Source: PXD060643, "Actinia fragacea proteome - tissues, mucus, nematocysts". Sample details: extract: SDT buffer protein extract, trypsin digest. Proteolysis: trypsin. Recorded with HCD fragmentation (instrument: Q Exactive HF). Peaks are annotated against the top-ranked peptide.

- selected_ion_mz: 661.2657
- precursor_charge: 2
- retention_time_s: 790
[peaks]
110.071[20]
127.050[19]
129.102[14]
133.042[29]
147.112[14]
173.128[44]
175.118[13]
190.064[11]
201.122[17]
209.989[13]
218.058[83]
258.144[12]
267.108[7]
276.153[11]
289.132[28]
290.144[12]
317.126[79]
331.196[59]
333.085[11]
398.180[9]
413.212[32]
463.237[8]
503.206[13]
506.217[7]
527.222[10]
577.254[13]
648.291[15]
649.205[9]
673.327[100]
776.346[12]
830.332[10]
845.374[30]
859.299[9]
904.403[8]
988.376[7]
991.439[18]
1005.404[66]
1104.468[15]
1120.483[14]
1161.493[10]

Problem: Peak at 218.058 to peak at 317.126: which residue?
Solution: The step is 99.068; valine (V) has residue mass 99.068 and matches it.

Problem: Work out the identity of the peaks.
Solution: 147.112 (y1), 276.153 (y2), 413.212 (y3), 673.327 (y5), 845.374 (y7), 1005.404 (y8), 503.206 (y8^2), 1104.468 (y9), 1161.493 (y10), 218.058 (b2), 317.126 (b3), 649.205 (b6), 129.102 (y1-H2O), 258.144 (y2-H2O), 988.376 (y8-NH3), 133.042 (a1), 190.064 (a2), 289.132 (a3), 267.108 (int(HE)), 333.085 (int(C[Carbamidomethyl]GD)), 398.180 (int(PYH)), 527.222 (int(PYHE)), 110.071 (imm H)

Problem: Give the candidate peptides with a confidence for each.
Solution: C[Carbamidomethyl]GVC[Carbamidomethyl]GDPYHEK
Probability: 99%

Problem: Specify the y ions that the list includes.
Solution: y1, y2, y3, y5, y7, y8, y9 and y10.

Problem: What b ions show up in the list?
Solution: b2, b3 and b6.

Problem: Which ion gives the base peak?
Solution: That's y5 at m/z 673.327, in other words the last 5 residues (PYHEK), charge 1+.